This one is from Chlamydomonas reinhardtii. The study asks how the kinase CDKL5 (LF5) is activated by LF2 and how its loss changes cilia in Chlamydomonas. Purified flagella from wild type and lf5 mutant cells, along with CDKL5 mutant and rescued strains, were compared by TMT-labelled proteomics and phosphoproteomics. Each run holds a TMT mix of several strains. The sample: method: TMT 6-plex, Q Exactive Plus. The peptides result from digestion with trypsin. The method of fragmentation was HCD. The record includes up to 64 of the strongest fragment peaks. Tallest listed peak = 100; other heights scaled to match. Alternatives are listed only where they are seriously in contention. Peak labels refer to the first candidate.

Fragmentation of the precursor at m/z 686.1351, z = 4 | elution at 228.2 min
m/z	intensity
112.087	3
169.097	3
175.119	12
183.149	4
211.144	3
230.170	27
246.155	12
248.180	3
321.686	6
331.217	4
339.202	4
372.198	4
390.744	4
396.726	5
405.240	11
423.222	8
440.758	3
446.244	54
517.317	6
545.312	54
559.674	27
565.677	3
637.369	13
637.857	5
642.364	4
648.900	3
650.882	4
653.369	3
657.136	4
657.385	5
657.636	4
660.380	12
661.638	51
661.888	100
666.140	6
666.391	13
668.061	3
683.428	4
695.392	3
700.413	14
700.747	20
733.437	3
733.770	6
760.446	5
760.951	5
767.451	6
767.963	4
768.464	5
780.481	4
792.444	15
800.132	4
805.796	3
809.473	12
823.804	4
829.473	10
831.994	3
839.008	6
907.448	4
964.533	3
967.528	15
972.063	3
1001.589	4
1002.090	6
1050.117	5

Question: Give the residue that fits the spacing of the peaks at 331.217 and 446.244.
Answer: The residue matching the gap of 115.027 is aspartate (D), residue mass 115.027.

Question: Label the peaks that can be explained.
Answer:
y(1) +R 175.119
y(2) +A 246.155
y(8) 907.448
b(1) +(tmt)-T 331.217
b(2) +D 446.244
b(3) +V 545.312
b(4) +P 642.364
b(7) +PLD 967.528
b(10)++ +K(tmt)PL 767.963
b(11)++ +Q 831.994
y(4)-H3PO4 372.198
y(8)-H3PO4 809.473
y(8)-H3PO4++ 405.240
y(9)-H3PO4++ 440.758
y(13)-H3PO4++ 660.380
y(14)-H3PO4++ 839.008
y(17)-H3PO4++ 1001.589
b(16)-NH3++ 1050.117
a(3) 517.317
precursor-H3PO4++++ 661.638
int AP 169.097
int PL-CO 183.149
int PL 211.144
int PLQ 339.202
int PPLD 423.222
int PLDK(tmt) 683.428
int PPLDK(tmt) 780.481
immonium R-NH3 112.087
cleaved tag 230.170
precursor-H3PO4++++ 13C 661.888
b(10)++ 13C 768.464
y(17)-H3PO4++ 13C 1002.090

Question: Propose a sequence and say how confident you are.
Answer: (tmt)-TDVPPLDK(tmt)PLQTAPALRGS(ph)AR
Confidence in the match: 99%